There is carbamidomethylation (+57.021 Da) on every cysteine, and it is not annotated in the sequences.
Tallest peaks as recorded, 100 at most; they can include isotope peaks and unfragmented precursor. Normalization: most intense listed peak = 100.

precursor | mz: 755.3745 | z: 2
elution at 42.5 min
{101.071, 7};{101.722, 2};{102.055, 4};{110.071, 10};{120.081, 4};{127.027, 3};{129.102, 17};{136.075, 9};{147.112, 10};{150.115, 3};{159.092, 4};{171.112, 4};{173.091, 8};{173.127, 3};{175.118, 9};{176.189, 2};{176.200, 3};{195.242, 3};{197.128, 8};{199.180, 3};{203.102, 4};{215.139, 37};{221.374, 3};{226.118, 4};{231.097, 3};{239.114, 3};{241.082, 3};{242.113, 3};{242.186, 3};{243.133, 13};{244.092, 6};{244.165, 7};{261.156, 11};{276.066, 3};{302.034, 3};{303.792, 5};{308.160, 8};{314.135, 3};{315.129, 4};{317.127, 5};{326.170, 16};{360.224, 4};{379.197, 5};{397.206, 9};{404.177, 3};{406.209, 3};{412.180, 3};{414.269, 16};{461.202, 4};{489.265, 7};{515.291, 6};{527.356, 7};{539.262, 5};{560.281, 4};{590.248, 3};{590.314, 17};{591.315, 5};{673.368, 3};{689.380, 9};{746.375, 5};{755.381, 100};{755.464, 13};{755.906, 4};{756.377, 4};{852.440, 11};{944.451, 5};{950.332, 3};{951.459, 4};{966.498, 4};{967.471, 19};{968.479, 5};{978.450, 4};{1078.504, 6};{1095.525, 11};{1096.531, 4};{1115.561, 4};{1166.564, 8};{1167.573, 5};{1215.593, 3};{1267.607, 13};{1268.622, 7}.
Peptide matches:
1. EITAQDYVTEVNK, 99%
Modifications: none; Precursor error: -0.9 ppm; Explained intensity: 47%; Source protein: Phosducin-like protein 3 (LOC116290070, A0A6P8HBB9); Location: 97-109; Neutral mass: 1508.734 Da; Order not shown by the fragments: E1-I2
Labelled peaks:
mz,ion
101.07,immonium Q
102.06,a1
129.10,y1-H2O
136.08,immonium Y
147.11,y1
173.09,int TA
203.10,int TE-CO
215.14,a2
231.10,int TE
243.13,b2
244.09,int QD
261.16,y2
315.13,int AQD
326.17,b3-H2O
360.22,y3
397.21,b4-H2O
489.27,y4
539.26,y9-H2O++
590.31,y5
591.32,y5 13C
689.38,y6
746.38,p-H2O++
852.44,y7
967.47,y8
968.48,y8 13C
1078.50,y9-NH3
1095.53,y9
1096.53,y9 13C
1166.56,y10
1167.57,y10 13C
1267.61,y11

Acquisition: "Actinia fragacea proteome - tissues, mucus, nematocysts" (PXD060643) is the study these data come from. Biological source: Actinia fragacea. The sample: material: nematocysts; extract: SDT buffer protein extract, trypsin digest. Protease used: trypsin. MS/MS acquired on Q Exactive HF.